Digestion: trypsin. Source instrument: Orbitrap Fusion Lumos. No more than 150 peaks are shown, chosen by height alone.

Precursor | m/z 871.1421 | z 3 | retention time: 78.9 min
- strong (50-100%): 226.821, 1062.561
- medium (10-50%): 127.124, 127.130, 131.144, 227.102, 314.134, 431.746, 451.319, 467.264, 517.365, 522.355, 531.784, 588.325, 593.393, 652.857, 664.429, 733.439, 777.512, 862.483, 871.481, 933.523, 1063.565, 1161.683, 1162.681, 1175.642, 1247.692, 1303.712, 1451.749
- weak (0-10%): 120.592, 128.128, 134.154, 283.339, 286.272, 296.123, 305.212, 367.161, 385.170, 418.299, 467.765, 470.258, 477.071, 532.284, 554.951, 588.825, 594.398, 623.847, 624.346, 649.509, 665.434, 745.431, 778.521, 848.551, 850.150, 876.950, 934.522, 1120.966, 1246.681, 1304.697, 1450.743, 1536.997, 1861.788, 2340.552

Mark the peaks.
451.319 (y1 +K[TMTpro]), 522.355 (y2 +A), 593.393 (y3 +A), 664.429 (y4 +A), 777.512 (y5 +L), 848.551 (y6 +A), 1161.683 (y9 +PES), 418.299 (b1 +[TMTpro]-L), 517.365 (b2 +V), 733.439 (b4 +TD), 862.483 (b5 +E), 933.523 (b6 +A), 1062.561 (b7 +E), 1175.642 (b8 +L), 1246.681 (b9 +A), 1303.712 (b10 +G), 1450.743 (b11 +M[Oxidation]), 227.102 (int PE), 296.123 (int PES-H2O), 314.134 (int PES), 385.170 (int PESA), 305.212 (intact tag), 127.124 (tag reporter), 127.130 (tag reporter), 128.128 (tag reporter), 131.144 (tag reporter), 134.154 (tag reporter), 594.398 (y3 isotope), 665.434 (y4 isotope), 778.521 (y5 isotope), 934.522 (b6 isotope), 1063.565 (b7 isotope), 1162.681 (y9 isotope), 1247.692 (b9 isotope), 1451.749 (b11 isotope)

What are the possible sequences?
[TMTpro]-LVTDEAELAGM[Oxidation]PESALAAAK[TMTpro]
Certainty: 0.99
Runners-up: -

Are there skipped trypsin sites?
There are none.